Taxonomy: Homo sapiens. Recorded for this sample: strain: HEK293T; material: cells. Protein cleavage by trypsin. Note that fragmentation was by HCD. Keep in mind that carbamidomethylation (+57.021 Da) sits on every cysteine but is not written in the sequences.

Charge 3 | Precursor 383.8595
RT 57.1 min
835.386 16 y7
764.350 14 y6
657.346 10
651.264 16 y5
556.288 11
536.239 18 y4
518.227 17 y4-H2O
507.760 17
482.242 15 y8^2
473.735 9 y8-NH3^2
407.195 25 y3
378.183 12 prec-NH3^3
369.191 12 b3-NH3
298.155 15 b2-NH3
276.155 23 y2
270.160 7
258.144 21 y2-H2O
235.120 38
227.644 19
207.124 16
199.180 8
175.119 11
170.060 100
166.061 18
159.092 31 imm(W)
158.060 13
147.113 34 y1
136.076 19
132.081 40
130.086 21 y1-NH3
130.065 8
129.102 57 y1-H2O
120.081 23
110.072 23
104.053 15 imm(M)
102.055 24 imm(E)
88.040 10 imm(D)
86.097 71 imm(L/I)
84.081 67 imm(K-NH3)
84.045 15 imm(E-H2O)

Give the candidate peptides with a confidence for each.
- WKALDEMEK 99%

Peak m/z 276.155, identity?
The identity of the m/z 276.155 peak is y2: the last 2 residues (EK), charge 1+.

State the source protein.
Paraspeckle component 1 (PSPC1, Q8WXF1), residues 279 to 287.

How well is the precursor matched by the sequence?
Theory gives m/z 383.8585; the error is then +2.7 ppm.

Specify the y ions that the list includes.
y1, y2, y3, y4, y5, y6, y7 and y8.